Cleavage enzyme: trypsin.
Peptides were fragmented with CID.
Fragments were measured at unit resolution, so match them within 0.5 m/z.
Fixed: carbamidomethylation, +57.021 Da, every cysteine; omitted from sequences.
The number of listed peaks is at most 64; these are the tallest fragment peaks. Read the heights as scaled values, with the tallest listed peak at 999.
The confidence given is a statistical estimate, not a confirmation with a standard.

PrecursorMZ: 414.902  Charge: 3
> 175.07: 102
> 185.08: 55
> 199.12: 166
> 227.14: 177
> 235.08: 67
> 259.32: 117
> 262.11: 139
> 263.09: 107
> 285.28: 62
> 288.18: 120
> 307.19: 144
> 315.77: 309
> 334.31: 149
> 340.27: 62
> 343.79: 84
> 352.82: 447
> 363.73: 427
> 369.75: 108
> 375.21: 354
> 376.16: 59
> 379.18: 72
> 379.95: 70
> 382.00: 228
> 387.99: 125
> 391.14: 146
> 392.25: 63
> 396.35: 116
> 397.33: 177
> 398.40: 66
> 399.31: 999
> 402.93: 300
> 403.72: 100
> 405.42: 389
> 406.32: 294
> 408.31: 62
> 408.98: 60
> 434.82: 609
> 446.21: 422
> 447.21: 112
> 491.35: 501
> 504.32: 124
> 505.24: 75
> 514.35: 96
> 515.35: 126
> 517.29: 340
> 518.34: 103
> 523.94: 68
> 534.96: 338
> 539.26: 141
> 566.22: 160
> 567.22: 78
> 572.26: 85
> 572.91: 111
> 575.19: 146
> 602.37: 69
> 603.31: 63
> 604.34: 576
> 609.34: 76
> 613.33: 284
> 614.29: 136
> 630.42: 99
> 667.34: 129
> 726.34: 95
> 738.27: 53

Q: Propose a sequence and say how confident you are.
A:
1) RGDAGGVLAAISR | 0.99

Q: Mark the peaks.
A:
399.31	b9++
434.82	b10++
491.35	b11++
363.73	b8++
446.21	y4
375.21	y3
517.29	y5
534.96	b12++
315.77	y6++
613.33	b7
262.11	y2
614.29	b7 isotope
515.35	y11++
259.32	y5++
447.21	y4 isotope
518.34	y5 isotope
175.07	y1
630.42	y6
514.35	b6
726.34	b8
408.98	precursor-H2O+++
376.16	y3 isotope

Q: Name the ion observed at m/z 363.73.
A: m/z 363.73 is b8++: the first 8 residues (RGDAGGVL), charge 2+.